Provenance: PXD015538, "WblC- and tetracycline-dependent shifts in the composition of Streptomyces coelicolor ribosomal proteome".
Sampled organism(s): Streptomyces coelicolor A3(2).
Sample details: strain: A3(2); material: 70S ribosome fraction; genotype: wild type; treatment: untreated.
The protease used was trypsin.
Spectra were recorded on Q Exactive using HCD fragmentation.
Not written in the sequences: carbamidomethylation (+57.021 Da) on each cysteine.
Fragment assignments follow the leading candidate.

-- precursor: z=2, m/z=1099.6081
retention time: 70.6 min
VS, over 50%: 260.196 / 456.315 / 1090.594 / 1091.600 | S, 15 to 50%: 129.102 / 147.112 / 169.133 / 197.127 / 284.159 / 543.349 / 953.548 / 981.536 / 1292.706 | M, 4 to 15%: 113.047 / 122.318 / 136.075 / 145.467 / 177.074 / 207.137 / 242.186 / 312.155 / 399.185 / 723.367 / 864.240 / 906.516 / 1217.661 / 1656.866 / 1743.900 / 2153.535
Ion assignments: y1-H2O at 129.102, imm(Y) at 136.075, y1 at 147.112, int(PV-CO) at 169.133, int(PV) at 197.127, y2-H2O at 242.186, y2 at 260.196, int(SPV) at 284.159, int(PVD) at 312.155, int(PVDS) at 399.185, y4 at 456.315, y5 at 543.349, y8 at 906.516, a9 at 953.548, b9 at 981.536, precursor-H2O 2+ at 1090.594, y11 at 1217.661, b12 at 1292.706
First choice: QVGQEIGRIPVDSIYSPVLK
Confidence: 90%
Close rivals: none close
Molecular formula: C99H164N26O30 | Calculated mass: 2197.2107 Da | Error: -4.1 ppm | Share of listed intensity explained: 73% | Protein match: DNA-directed RNA polymerase subunit alpha (rpoA, P60312) | Position in protein: 154-173 | Organism: Streptomyces coelicolor | Stretches of unproven order: Q1-I9, P10-D12, S13-Y15, P17-V18